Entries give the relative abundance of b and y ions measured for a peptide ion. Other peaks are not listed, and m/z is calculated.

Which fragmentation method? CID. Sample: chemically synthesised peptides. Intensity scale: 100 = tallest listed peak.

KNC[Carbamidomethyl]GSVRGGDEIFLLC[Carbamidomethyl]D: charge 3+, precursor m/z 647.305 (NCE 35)
```
- 823.920	100 b15 2+
- 767.378	40 b14 2+
- 903.935	20 b16 2+
- 294.075	15 y2
- 710.836	14 b13 2+
- 637.301	9 b12 2+
- 580.759	8 b11 2+
- 407.159	7 y3
- 667.312	4 y5
- 520.244	4 y4
- 274.118	2 b5 2+
- 516.238	1 b10 2+
- 849.385	1 y15 2+
- 906.406	1 y16 2+
- 1031.469	1 b10
- 780.396	1 y6
- 769.369	1 y14 2+
- 859.420	1 b8
- 802.399	1 b7
- 403.176	1 b3
- 401.703	1 b7 2+
- 460.197	1 b4
- 547.229	1 b5
- 697.343	1 y12 2+
- 909.439	1 y7
- 430.214	1 b8 2+
- 243.145	1 b2
- 916.442	1 b9
- 1160.511	1 b11
- 1138.509	1 y10
- 1024.466	1 y8
- 1081.487	1 y9
- 202.092	1 b3 2+
- 1273.595	1 b12
- 1294.610	1 y11
```

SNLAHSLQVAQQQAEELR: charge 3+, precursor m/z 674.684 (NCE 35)
```
- 617.325	100 y5
- 639.333	97 b12 2+
- 745.384	74 y6
- 873.442	72 y7
- 511.275	69 b10 2+
- 546.288	61 y4
- 703.363	57 b13 2+
- 575.304	55 b11 2+
- 1001.501	54 y8
- 475.756	52 b9 2+
- 867.924	50 b16 2+
- 950.505	48 b9
- 417.246	46 y3
- 738.881	41 b14 2+
- 1021.543	37 b10
- 851.437	36 b8
- 536.773	35 y9 2+
- 803.403	29 b15 2+
- 501.254	28 y8 2+
- 288.203	22 y2
- 1149.601	19 b11
- 1072.538	17 y9
- 437.225	16 y7 2+
- 586.307	12 y10 2+
- 650.336	9 y11 2+
- 426.222	8 b8 2+
- 910.984	8 y16 2+
- 723.378	7 b7
- 854.442	7 y15 2+
- 610.294	5 b6
- 818.924	4 y14 2+
- 750.394	4 y13 2+
- 523.262	4 b5
- 373.196	4 y6 2+
- 1171.607	3 y10
- 1277.660	3 b12
- 315.166	2 b3
- 968.006	2 y17 2+
- 309.166	1 y5 2+
- 202.082	1 b2
- 386.203	1 b4
- 362.193	1 b7 2+
- 262.135	1 b5 2+
- 1476.755	1 b14
- 1405.718	1 b13
```

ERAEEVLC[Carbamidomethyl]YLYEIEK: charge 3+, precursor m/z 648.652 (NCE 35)
```
- 632.306	100 b10 2+
- 681.345	94 y5
- 575.763	69 b9 2+
- 957.493	46 y7
- 899.422	45 b14 2+
- 559.265	41 y8 2+
- 794.384	35 y12 2+
- 794.429	35 y6
- 714.342	35 b6
- 494.232	34 b8 2+
- 518.282	27 y4
- 827.426	23 b7
- 615.807	21 y9 2+
- 414.217	21 b7 2+
- 834.901	21 b13 2+
- 778.359	20 b12 2+
- 479.250	19 y7 2+
- 1117.523	16 y8
- 713.837	15 b11 2+
- 987.456	13 b8
- 389.239	12 y3
- 1150.520	10 b9
- 276.155	9 y2
- 397.718	6 y6 2+
- 486.231	5 b4
- 357.674	5 b6 2+
- 665.342	3 y10 2+
- 1230.608	2 y9
- 341.176	1 y5 2+
- 907.953	1 y14 2+
- 308.140	1 b5 2+
- 1263.604	1 b10
- 195.123	1 y3 2+
- 1426.667	1 b11
- 1555.710	1 b12
```